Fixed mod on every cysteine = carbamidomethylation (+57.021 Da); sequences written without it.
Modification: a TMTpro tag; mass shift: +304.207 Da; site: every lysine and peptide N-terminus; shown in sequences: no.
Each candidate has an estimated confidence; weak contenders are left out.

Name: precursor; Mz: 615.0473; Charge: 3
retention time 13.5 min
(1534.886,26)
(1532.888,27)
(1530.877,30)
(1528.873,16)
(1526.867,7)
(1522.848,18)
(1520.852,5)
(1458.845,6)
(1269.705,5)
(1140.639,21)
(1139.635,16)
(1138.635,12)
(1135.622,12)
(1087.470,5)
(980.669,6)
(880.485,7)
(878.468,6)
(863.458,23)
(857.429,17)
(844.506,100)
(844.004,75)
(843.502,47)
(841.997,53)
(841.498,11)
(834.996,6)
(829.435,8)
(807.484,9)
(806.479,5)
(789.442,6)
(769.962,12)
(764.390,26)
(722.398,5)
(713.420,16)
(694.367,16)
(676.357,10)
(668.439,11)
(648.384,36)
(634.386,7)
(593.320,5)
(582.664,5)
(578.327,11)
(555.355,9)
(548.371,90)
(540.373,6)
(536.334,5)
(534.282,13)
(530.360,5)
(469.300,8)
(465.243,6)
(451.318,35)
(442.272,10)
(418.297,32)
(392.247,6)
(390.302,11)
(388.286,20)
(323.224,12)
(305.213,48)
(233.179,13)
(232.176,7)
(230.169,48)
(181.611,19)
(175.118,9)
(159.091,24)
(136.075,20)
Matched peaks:
y1: 451.318
y2: 548.371
y3: 980.669
y4^2: 540.373
y7^2: 713.420
b1: 418.297
b2: 578.327
b4: 764.390
b5: 863.458
b6^2: 648.384
y2-H2O: 530.360
a1: 390.302
whole tag: 305.213
Putative IDs:
  LCGEVKPK [99%]
Formula: C64[13C]21H146N14[15N]6O21S | Calculated mass: 1842.1219 Da | Error: -1.0 ppm | Matched intensity: 29% | Bonds covered: 6 of 7 | Protein match: Kinesin-like protein KIF21A (KIF21A, Q7Z4S6) | Position in protein: 1143-1150 | Residues the ladder does not order: G3-E4

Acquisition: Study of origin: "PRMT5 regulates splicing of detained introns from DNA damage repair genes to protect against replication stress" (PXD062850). Biological source: Homo sapiens. The sample: material: Merkel cell carcinoma cells. Enzymatic digestion was performed using trypsin. Spectra were recorded on Orbitrap Eclipse using HCD fragmentation.